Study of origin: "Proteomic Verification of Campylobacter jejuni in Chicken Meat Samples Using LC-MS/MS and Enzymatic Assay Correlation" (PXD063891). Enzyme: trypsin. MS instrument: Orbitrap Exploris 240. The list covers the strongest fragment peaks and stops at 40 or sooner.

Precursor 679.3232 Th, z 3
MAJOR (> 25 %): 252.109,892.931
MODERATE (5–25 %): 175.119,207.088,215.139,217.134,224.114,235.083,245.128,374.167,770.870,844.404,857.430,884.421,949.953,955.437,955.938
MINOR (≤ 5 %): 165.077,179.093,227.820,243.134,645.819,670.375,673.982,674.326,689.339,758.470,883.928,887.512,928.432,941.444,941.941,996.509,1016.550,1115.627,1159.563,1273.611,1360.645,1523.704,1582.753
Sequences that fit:
* HNPFYSNYRPQFYFR - 99%
Formula: C98H126N26O23 | Mass error: -0.6 ppm | Matched intensity: 77% | Bonds covered: 8 of 14 | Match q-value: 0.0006 | Order not fixed by the main ion series: N7-R9, P10-F14
Matched peaks:
| m/z | ion |
|---|---|
| 175.119 | y1 |
| 857.430 | y6 |
| 645.819 | y9^2+ |
| 689.339 | y10^2+ |
| 770.870 | y11^2+ |
| 844.404 | y12^2+ |
| 892.931 | y13^2+ |
| 949.953 | y14^2+ |
| 252.109 | b2 |
| 996.509 | y7-NH3 |
| 1159.563 | y8-NH3 |
| 1273.611 | y9-NH3 |
| 1360.645 | y10-NH3 |
| 1523.704 | y11-NH3 |
| 883.928 | y13-H2O^2+ |
| 884.421 | y13-NH3^2+ |
| 941.444 | y14-NH3^2+ |
| 235.083 | b2-NH3 |
| 224.114 | a2 |
| 217.134 | int(PF-CO) |
| 245.128 | int(PF) |
| 941.941 | y14-NH3^2+ M+1 |